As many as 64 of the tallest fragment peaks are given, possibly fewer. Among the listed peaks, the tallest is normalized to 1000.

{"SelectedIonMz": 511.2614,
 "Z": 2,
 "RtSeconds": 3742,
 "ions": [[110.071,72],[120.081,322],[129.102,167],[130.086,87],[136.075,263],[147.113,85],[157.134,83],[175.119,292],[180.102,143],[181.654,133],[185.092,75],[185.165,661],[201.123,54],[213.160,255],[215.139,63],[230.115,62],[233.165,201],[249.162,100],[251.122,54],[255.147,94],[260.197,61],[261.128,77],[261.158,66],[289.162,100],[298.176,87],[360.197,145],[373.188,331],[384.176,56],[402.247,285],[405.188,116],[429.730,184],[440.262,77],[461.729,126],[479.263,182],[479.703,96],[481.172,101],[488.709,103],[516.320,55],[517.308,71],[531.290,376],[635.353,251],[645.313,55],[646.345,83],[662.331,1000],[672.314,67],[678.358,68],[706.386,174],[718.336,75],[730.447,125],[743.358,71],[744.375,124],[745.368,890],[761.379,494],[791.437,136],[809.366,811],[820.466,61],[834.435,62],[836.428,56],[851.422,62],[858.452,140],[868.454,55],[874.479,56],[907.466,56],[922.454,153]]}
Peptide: VLM[+15.9949]MELNR (0.99)
PTMs: oxidation on M3
Chemical formula: C42H76N12O13S2
Monoisotopic mass: 1020.5096 Da
Precursor mass error: -1.3 ppm
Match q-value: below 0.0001
Protein's organism: Mycobacterium tuberculosis
Precursor neutral mass: 1020.508 Da
Marked peaks: 662.331 -> y5, 745.368 -> y6-CH4SO, 809.366 -> y6, 185.165 -> a2, 531.290 -> y4, 373.188 -> y6-CH4SO++, 175.119 -> y1, 402.247 -> y3, 213.160 -> b2, 429.730 -> y7-CH4SO++, 479.263 -> p-CH4SO++, 922.454 -> y7, 360.197 -> b3, 858.452 -> y7-CH4SO, 461.729 -> y7++, 405.188 -> y6++, 289.162 -> y2

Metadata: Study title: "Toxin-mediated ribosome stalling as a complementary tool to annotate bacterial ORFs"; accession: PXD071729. Sample origin: Mycobacterium tuberculosis H37Rv. Digestion enzyme: trypsin. Instrument used: Orbitrap Eclipse.